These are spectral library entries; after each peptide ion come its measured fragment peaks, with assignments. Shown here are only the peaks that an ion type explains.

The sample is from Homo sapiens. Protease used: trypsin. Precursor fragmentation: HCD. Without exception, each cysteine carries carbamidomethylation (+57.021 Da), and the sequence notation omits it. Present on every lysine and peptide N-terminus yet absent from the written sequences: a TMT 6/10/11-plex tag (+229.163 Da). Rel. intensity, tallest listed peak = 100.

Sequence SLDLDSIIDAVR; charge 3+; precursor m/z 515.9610
175.119	46	y1
230.170	42	intact tag
345.225	58	y3
430.286	32	b2
460.251	51	y4
545.314	100	b3
573.336	59	y5
658.397	18	b4
773.423	42	b5
842.447	22	b6-H2O
860.458	18	b6
ID confidence: 99%

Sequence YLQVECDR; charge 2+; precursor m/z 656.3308
112.087	11	immonium R-NH3
133.043	12	immonium C(cam)
136.076	37	immonium Y
158.092	20	y1-NH3
175.119	92	y1
230.170	100	intact tag
242.150	9	LQ internal
273.120	10	y2-NH3
365.239	20	a1
393.234	38	b1
433.151	14	y3-NH3
450.177	18	y3
506.318	33	b2
634.376	59	b3
678.289	11	y5
705.448	8	a4
733.445	25	b4
806.348	13	y6
862.487	18	b5
919.430	29	y7
1137.535	16	b7
ID confidence: 99%

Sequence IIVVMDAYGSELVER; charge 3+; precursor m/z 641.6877
136.076	99	immonium Y
158.093	5	y1-NH3
175.119	33	y1
201.124	5	VE-CO internal
217.082	5	SE internal
229.118	5	VE internal
230.171	16	intact tag
243.134	4	EL internal
247.075	18	MD internal
256.093	5	GSE-H2O internal
274.104	6	GSE internal
287.135	5	y2-NH3
304.162	5	y2
315.260	10	a1
330.166	5	SEL internal
343.255	24	b1
346.144	8	VMD internal
387.188	6	GSEL internal
403.231	10	y3
456.338	53	b2
516.315	20	y4
527.413	5	a3
555.407	100	b3
626.481	4	a4
645.358	11	y5
654.476	83	b4
732.391	18	y6
785.518	8	b5
789.411	68	y7
900.543	48	b6
952.475	25	y8
971.582	17	b7
1023.514	10	y9
1138.534	10	y10
ID confidence: 99%

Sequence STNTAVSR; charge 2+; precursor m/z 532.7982
112.087	15	immonium R-NH3
158.092	26	y1-NH3
175.119	75	y1
230.170	48	intact tag
245.124	33	y2-NH3
262.151	12	y2
289.207	7	a1
317.199	13	b1
418.249	9	b2
432.256	9	y4
523.793	34	p-H2O²⁺
524.285	7	p-NH3²⁺
605.346	16	a4
615.331	16	b4-H2O
630.318	9	y6-NH3
633.341	62	b4
647.347	10	y6
676.381	19	a5
686.368	8	b5-H2O
704.378	100	b5
748.394	19	y7
775.453	8	a6
803.446	27	b6
ID confidence: 99%

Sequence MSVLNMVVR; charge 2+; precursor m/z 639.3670
104.053	32	immonium M
112.087	10	immonium R-NH3
158.092	28	y1-NH3
159.113	11	SV-CO internal
175.119	96	y1
187.108	11	SV internal
228.135	36	LN internal
230.170	100	intact tag
246.091	18	NM internal
257.161	21	y2-NH3
274.188	11	y2
327.203	10	VLN internal
333.216	21	a1
345.159	11	NMV internal
359.174	19	LNM internal
361.210	27	b1
414.234	8	SVLN internal
448.244	38	b2
519.316	16	a3
529.301	8	b3-H2O
547.311	59	b3
660.396	51	b4
731.421	9	y6
746.444	8	a5
774.437	92	b5
905.473	16	b6
917.521	13	y8
ID confidence: 99%